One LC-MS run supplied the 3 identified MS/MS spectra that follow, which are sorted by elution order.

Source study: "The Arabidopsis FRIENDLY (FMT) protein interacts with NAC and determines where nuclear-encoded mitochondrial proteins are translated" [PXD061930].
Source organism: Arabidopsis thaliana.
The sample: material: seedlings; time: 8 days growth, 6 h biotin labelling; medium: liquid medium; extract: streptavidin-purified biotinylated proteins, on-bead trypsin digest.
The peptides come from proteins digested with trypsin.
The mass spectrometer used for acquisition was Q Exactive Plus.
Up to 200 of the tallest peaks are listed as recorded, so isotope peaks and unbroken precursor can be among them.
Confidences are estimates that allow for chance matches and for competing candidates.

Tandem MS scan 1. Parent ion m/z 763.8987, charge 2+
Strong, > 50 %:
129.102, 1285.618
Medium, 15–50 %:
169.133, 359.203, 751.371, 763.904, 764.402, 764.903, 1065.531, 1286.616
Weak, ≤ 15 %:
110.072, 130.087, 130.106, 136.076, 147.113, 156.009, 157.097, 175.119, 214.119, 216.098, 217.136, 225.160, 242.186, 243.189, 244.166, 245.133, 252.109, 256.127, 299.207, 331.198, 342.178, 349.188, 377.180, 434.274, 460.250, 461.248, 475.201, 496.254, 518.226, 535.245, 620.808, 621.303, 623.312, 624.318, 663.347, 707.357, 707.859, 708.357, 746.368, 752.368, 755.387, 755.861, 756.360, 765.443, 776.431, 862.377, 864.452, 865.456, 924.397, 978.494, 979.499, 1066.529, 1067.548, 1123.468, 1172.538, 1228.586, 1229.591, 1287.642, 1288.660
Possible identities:
- LKGYSNIQYTPSR	99%
Theoretical neutral mass: 1525.7889 Da; Observed mass: 1525.783 Da; Residues the ladder does not order: P11-S12
Fragment ions: 136.08 immonium Y, 175.12 y1, 225.16 b2-NH3, 242.19 b2, 243.19 b2+i, 299.21 b3, 342.18 y3-NH3, 349.19 int KGY, 359.20 y3, 460.25 y4, 623.31 y5, 624.32 y5+i, 663.35 b6, 707.36 y12^2, 707.86 y12^2+i, 708.36 y12^2+2i, 751.37 y6, 752.37 y6+i, 755.39 precursor-NH3^2, 763.90 precursor^2, 764.40 precursor^2+i, 764.90 precursor^2+2i, 776.43 b7, 864.45 y7, 865.46 y7+i, 978.49 y8, 979.50 y8+i, 1065.53 y9, 1066.53 y9+i, 1067.55 b9, 1228.59 y10, 1229.59 y10+i, 1285.62 y11, 1286.62 y11+i

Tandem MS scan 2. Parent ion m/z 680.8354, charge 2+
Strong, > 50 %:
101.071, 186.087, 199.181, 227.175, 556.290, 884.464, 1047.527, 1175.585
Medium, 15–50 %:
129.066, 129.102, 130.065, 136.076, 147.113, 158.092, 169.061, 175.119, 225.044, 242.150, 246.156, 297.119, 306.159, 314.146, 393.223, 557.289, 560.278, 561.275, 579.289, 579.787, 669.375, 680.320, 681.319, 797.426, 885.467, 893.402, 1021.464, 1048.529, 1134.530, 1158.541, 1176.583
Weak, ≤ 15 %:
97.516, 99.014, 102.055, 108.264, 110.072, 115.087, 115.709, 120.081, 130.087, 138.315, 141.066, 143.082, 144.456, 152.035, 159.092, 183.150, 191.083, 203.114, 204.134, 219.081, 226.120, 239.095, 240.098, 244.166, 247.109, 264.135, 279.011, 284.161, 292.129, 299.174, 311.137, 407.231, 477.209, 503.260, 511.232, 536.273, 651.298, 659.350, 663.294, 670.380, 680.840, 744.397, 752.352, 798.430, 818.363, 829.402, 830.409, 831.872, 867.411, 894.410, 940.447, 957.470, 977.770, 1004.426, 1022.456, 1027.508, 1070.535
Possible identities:
- GQQYSQIYFAR	99%
Theoretical neutral mass: 1359.6571 Da; Observed mass: 1359.656 Da; Residues the ladder does not order: G1-Q2
Fragment ions: 101.07 immonium Q, 120.08 immonium F, 136.08 immonium Y, 158.09 a2, 169.06 b2-NH3, 175.12 y1, 186.09 b2, 242.15 int QI, 246.16 y2, 264.14 int QY-CO, 292.13 int QY, 297.12 b3-NH3, 311.14 int YF, 314.15 b3, 393.22 y3, 477.21 b4, 556.29 y4, 557.29 y4+i, 579.29 y9-H2O^2, 579.79 y9-H2O^2+i, 669.38 y5, 670.38 y5+i, 680.84 precursor^2, 797.43 y6, 798.43 y6+i, 884.46 y7, 885.47 y7+i, 1047.53 y8, 1048.53 y8+i, 1175.59 y9, 1176.58 y9+i

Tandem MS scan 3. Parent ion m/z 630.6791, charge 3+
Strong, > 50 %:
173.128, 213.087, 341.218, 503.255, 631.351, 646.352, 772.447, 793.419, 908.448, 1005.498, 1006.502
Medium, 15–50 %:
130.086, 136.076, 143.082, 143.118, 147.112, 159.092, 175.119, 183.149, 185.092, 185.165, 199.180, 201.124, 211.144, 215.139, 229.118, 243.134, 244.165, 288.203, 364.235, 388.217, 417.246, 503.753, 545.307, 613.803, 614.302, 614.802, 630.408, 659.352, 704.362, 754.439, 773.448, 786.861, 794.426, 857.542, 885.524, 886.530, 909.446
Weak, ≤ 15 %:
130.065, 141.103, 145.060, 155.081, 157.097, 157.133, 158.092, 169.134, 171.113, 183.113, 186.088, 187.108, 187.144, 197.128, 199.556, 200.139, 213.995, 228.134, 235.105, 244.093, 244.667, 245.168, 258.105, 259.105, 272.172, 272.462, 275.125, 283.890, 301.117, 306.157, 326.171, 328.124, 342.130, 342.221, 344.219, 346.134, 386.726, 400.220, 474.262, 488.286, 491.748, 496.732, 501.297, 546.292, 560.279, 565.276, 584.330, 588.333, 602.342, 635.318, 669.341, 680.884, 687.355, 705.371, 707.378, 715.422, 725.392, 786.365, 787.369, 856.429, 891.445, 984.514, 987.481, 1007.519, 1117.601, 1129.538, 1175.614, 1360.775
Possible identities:
- ILHHTIGLPDFTQELR	99%
Theoretical neutral mass: 1889.0159 Da; Observed mass: 1889.015 Da; Residues the ladder does not order: I1-H3
Fragment ions: 143.12 int IG-CO, 158.09 y1-NH3, 171.11 int IG, 175.12 y1, 183.15 int LP-CO, 185.09 int PD-CO, 187.14 int TI-CO, 197.13 int TI-H2O, 199.18 a2, 211.14 int LP, 213.09 int PD, 215.14 int TI, 243.13 int EL, 275.13 int HH, 288.20 y2, 326.17 int LPD, 364.24 b3, 386.73 b7^2, 400.22 y3-NH3, 417.25 y3, 501.30 b4, 503.26 y8^2, 503.75 y8^2+i, 545.31 y4, 584.33 b5-H2O, 602.34 b5, 646.35 y5, 715.42 b6, 754.44 b7-H2O, 772.45 b7, 773.45 b7+i, 793.42 y6, 794.43 y6+i, 857.54 a8, 885.52 b8, 886.53 b8+i, 908.45 y7, 909.45 y7+i, 987.48 y8-H2O, 1005.50 y8, 1006.50 y8+i, 1175.61 y10